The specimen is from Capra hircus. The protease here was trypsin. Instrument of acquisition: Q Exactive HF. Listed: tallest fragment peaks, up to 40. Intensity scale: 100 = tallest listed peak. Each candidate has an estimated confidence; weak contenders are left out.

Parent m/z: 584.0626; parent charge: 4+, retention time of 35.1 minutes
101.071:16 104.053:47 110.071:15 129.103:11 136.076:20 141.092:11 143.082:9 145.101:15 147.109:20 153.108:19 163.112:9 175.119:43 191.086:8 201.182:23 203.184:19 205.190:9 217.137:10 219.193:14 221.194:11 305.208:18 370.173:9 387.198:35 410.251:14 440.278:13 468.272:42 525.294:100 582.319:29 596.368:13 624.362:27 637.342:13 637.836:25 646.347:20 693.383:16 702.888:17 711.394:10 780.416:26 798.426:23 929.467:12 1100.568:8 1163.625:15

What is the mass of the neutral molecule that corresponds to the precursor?
2332.221 Da, obtained as 4 × (m/z − 1.00728).

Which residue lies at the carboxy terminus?
R, arginine.

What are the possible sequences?
(+304.21)-YGVSSMIQSQEK(+304.21)PDR - almost certain, 99%

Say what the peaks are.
[(101.07, "Imm-Q"), (104.05, "Imm-M"), (136.08, "Imm-Y"), (175.12, "y1"), (370.17, "y3-NH3"), (387.20, "y3"), (410.25, "y4²⁺"), (440.28, "a1"), (468.27, "b1"), (525.29, "b2"), (582.32, "y7²⁺"), (596.37, "a3"), (624.36, "b3"), (637.34, "y8-H2O²⁺"), (637.84, "y8-NH3²⁺"), (646.35, "y8²⁺"), (693.38, "b4-H2O"), (702.89, "y9²⁺"), (711.39, "b4"), (780.42, "b5-H2O"), (798.43, "b5"), (929.47, "b6"), (1163.63, "y7")]

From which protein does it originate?
Aspartate--tRNA ligase, cytoplasmic (DARS1, A0A452E6J2), residues 29 to 43 (not unique: other genes encoding it, 1).